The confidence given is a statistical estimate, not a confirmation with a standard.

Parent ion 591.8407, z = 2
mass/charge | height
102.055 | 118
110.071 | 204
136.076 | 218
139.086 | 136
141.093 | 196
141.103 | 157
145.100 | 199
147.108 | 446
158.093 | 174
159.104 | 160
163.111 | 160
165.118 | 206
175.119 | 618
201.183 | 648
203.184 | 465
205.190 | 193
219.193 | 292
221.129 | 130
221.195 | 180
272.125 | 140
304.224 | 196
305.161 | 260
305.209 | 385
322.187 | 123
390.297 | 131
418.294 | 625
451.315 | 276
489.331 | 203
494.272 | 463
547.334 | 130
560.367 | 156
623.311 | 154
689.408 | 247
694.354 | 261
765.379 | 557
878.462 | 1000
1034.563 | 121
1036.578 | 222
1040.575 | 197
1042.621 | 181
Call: [iTRAQ8plex]-LAAEATFR, probability 99%
Modified residues: an iTRAQ 8-plex tag on the N-terminus
Mass error: -3.6 ppm
Bonds covered: 6 of 7
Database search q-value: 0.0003
Precursor neutral mass: 1181.667 Da
Peaks accounted for:
418.294 → b1
175.119 → y1
765.379 → y7
494.272 → y4
305.209 → whole tag
694.354 → y6
305.161 → y2-NH3
689.408 → b4
489.331 → b2
158.093 → y1-NH3
560.367 → b3
623.311 → y5
390.297 → a1
322.187 → y2
102.055 → imm. E

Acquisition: The sample derives from Capra hircus. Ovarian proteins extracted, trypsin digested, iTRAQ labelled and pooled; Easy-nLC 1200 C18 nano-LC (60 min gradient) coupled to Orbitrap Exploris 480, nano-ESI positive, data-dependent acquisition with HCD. The sample: strain: Anhui white goat; material: ovary; itraq mix: prepubertal and pubertal ovaries. Proteolytic enzyme: trypsin.